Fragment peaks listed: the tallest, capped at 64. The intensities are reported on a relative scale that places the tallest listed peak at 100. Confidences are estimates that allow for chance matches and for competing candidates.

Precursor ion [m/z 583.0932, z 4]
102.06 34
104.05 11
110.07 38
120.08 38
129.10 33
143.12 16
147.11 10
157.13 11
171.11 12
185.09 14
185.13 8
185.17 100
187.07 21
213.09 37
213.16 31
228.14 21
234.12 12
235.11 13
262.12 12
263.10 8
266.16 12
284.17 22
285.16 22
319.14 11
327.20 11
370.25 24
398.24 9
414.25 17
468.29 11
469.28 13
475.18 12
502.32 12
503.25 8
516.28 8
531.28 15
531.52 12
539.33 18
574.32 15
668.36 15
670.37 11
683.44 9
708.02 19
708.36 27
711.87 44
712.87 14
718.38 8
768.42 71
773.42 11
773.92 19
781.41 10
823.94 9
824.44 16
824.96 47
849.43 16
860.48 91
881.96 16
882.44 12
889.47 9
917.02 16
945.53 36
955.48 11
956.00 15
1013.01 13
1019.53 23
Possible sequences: {"VLGGLGIAILSTSKGIMTDKQAR": 0.90}
PTMs: none
Theoretical neutral mass: 2328.3199 Da
Error: +10.2 ppm
Explained intensity: 48%
Source protein: Small ribosomal subunit protein uS8 (rpsH, A0A1M6G948)
Location: 97-119
Measured neutral mass: 2328.344 Da
Stretches of unproven order: V1-L2, T12-S13, G15-I16, T18-D19, K20-R23
Labelled peaks:
102.06 34 ?
104.05 11 imm M
110.07 38 ?
120.08 38 ?
129.10 33 ?
143.12 16 internal LG-CO
147.11 10 ?
157.13 11 internal IA-CO
171.11 12 internal LG
185.09 14 ?
185.13 8 internal IA
185.17 100 a2
187.07 21 ?
213.09 37 ?
213.16 31 b2
228.14 21 internal LGG
234.12 12 ?
235.11 13 ?
262.12 12 ?
263.10 8 ?
266.16 12 ?
284.17 22 ?
285.16 22 internal GGLG
319.14 11 ?
327.20 11 b4
370.25 24 ?
398.24 9 ?
414.25 17 ?
468.29 11 ?
469.28 13 ?
475.18 12 ?
502.32 12 y4
503.25 8 ?
516.28 8 ?
531.28 15 ?
531.52 12 ?
539.33 18 ?
574.32 15 y10²⁺
668.36 15 y12²⁺
670.37 11 ?
683.44 9 ?
708.02 19 ?
708.36 27 ?
711.87 44 y13²⁺
712.87 14 ?
718.38 8 y6
768.42 71 y14²⁺
773.42 11 ?
773.92 19 ?
781.41 10 ?
823.94 9 ?
824.44 16 ?
824.96 47 y15²⁺
849.43 16 y7
860.48 91 y16²⁺
881.96 16 ?
882.44 12 ?
889.47 9 ?
917.02 16 y17²⁺
945.53 36 y18²⁺
955.48 11 ?
956.00 15 ?
1013.01 13 ?
1019.53 23 y9

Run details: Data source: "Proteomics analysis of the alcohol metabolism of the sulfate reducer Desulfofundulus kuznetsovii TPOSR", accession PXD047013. Origin (species): Desulfofundulus sp. TPOSR. Sample conditions: strain: TPOSR (DSM 110707); genome: GCF_011393055.1; material: cells; treatment: lactate (20 mM) as electron donor; time: mid-exponential phase. The digest was prepared with trypsin. Precursors were fragmented using HCD; instrument: Orbitrap Exploris 480.